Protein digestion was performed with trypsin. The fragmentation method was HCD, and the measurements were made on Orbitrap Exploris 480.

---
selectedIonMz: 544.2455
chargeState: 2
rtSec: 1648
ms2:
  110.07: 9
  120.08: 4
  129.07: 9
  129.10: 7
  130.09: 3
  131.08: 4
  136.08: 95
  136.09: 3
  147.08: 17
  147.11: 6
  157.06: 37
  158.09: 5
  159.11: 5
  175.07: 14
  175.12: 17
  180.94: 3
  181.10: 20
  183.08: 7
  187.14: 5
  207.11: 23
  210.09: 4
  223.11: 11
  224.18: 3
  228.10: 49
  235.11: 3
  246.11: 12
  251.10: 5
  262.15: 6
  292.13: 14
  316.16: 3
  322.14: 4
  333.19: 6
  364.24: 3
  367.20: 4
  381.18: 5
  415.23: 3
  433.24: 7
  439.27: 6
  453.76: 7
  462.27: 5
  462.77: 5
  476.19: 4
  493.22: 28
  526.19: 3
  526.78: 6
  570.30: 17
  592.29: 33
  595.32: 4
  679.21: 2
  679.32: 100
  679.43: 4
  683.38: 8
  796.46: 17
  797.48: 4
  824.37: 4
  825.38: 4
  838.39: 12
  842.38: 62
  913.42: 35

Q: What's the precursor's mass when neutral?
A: It comes to 1086.476 Da, via (m/z − 1.00728) × 2.

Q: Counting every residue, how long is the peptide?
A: A total of 10 residues.

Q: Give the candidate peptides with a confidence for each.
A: SSAYSVC(cam)ASR, 99%

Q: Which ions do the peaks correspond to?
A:
* 136.08 = imm(Y)
* 147.08 = a2
* 157.06 = b2-H2O
* 158.09 = y1-NH3
* 175.07 = b2
* 175.12 = y1
* 207.11 = int. AY-CO
* 223.11 = int. YS-CO
* 228.10 = b3-H2O
* 235.11 = int. AY
* 246.11 = b3
* 251.10 = int. YS
* 262.15 = y2
* 316.16 = y3-NH3
* 322.14 = int. SAY
* 333.19 = y3
* 476.19 = y4-NH3
* 493.22 = y4
* 592.29 = y5
* 679.32 = y6
* 824.37 = y7-H2O
* 842.38 = y7
* 913.42 = y8

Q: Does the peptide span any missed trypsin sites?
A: Count: 0.

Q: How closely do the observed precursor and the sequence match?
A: That is an error of 0.0 ppm, since the calculated m/z is 544.2455.

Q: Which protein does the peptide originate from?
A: Dipeptidase 1 (DPEP1, P16444), residues 236 to 245.

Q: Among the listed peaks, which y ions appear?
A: y1, y2, y3, y4, y5, y6, y7 and y8.